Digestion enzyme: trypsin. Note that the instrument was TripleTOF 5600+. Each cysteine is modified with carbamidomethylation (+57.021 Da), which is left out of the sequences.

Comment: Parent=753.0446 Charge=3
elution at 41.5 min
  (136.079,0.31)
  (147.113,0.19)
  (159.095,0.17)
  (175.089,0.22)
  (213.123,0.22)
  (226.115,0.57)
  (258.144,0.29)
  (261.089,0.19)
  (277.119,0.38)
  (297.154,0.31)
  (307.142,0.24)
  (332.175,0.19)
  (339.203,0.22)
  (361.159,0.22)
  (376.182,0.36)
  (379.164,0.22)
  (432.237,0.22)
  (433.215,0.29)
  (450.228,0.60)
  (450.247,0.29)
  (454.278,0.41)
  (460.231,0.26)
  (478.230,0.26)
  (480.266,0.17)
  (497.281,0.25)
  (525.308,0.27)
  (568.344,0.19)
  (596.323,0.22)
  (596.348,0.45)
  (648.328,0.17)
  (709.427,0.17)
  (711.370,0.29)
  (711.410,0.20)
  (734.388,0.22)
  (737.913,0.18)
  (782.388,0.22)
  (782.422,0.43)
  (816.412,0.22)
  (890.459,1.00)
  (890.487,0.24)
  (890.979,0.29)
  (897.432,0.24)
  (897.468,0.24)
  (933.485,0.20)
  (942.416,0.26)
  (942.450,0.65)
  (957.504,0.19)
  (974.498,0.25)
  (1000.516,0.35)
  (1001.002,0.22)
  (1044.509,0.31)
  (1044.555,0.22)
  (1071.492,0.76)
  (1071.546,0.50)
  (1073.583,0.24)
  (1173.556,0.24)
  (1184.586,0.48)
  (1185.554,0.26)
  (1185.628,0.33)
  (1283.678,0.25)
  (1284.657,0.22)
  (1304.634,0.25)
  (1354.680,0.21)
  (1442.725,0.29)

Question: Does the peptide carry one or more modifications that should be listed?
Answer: No, nothing to report.

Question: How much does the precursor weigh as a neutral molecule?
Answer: It is 2256.112 Da, since (m/z − 1.00728) × 3 gives that value.

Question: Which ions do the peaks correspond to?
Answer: 147.11 = y1; 258.14 = b3; 297.15 = b4-H2O; 339.20 = int. PQL; 454.28 = y4; 478.23 = b5; 525.31 = y5; 596.35 = y6; 711.37 = y7; 782.42 = y8; 816.41 = b8; 890.46 = y17(2+); 942.45 = y9; 974.50 = b10; 1000.52 = y19(2+); 1071.49 = y10; 1073.58 = b11; 1184.59 = y11; 1354.68 = y13

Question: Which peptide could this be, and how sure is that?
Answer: TGVGYPQLSAVIECADAAHGLK
Reliability: 99%
Other candidates: none in contention